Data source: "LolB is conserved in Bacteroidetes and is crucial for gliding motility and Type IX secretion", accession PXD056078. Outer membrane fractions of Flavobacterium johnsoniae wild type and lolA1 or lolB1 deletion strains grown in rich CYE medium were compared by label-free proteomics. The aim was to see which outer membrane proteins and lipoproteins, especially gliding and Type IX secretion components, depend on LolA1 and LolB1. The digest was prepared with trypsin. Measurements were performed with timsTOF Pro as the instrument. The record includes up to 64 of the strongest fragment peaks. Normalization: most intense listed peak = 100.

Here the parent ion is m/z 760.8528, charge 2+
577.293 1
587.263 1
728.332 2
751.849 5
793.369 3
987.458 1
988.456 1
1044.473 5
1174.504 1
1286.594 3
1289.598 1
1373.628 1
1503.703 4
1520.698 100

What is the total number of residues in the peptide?
It has 14 residues.

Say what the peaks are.
577.293 [y6], 793.369 [y8], 987.458 [y9], 1044.473 [y10], 587.263 [y11(2+)], 1286.594 [y12], 1373.628 [y13], 728.332 [b6], 751.849 [parent-18(2+)], 1520.698 [parent], 988.456 [y9 iso1]

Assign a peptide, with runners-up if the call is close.
FSIEGH[+57.0215]TDNTGSAK (high, 90%)

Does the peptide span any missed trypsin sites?
There are none.